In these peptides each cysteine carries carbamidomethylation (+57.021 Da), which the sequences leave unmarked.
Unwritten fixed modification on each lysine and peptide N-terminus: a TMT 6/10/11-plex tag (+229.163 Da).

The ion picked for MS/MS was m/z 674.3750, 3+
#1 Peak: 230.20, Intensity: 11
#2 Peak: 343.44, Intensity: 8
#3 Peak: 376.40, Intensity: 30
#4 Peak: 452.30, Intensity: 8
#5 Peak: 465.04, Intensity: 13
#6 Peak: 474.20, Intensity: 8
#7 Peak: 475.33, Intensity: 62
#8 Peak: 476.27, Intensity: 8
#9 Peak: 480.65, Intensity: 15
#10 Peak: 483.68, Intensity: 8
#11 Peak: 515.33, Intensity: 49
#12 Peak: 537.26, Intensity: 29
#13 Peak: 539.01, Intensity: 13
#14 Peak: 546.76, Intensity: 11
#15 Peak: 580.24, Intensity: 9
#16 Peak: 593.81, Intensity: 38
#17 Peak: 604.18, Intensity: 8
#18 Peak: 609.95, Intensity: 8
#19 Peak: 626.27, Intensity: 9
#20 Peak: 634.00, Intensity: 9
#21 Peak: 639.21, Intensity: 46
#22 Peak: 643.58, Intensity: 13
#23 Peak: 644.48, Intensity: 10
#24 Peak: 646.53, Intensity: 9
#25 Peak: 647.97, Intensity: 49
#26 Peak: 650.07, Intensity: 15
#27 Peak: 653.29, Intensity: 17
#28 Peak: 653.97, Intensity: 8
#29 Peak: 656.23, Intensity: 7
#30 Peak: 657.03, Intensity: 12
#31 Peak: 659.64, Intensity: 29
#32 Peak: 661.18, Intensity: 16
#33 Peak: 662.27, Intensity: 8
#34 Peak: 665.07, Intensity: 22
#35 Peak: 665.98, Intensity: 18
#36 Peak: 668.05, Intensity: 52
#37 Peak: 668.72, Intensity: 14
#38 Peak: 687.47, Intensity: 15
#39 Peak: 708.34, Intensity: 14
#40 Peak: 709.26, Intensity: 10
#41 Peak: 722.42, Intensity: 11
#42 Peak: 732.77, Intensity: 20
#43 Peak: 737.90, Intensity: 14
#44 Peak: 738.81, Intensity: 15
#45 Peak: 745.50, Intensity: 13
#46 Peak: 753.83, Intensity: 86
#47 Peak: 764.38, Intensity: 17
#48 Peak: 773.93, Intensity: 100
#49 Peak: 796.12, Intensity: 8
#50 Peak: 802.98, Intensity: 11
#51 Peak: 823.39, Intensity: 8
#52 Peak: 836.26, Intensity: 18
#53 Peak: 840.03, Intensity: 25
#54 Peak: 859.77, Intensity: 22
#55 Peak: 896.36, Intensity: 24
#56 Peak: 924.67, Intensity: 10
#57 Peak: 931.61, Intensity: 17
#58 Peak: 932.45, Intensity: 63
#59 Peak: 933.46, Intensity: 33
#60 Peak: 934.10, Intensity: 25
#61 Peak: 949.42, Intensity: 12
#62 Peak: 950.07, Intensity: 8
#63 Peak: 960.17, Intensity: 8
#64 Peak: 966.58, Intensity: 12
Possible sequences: unidentified

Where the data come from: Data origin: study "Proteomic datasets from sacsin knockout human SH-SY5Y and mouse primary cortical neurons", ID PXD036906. The specimen is from Mus musculus. Cleaved with trypsin. The experiment used CID for fragmentation. Fragment tolerance: 0.5 m/z.